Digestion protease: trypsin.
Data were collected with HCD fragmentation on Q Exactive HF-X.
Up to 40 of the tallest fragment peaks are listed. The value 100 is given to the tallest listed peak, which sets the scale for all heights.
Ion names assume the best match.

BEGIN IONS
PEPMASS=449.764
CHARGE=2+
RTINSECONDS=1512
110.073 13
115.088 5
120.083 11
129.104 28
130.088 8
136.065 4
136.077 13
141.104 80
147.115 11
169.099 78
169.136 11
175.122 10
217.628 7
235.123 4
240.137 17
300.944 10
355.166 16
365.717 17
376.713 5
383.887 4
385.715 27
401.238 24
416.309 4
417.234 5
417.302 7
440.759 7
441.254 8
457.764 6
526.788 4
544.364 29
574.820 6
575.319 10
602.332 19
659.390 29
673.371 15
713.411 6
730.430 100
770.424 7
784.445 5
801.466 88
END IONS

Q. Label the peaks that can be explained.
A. 147.115 y1, 544.364 y4, 659.390 y5, 730.430 y6, 365.717 y6^2+, 801.466 y7, 401.238 y7^2+, 169.099 b2, 240.137 b3, 355.166 b4, 376.713 b7^2+, 129.104 y1-18, 130.088 y1-17, 784.445 y7-17, 141.104 a2, 440.759 precursor-18^2+, 441.254 precursor-17^2+

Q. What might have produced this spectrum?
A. PAADQLRK
Match confidence: 99%

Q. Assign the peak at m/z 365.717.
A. At m/z 365.717 the ion is y6^2+, which denotes the last 6 residues (ADQLRK), charge 2+.

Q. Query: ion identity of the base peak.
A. m/z 730.430 corresponds to y6, i.e. the last 6 residues (ADQLRK), charge 1+.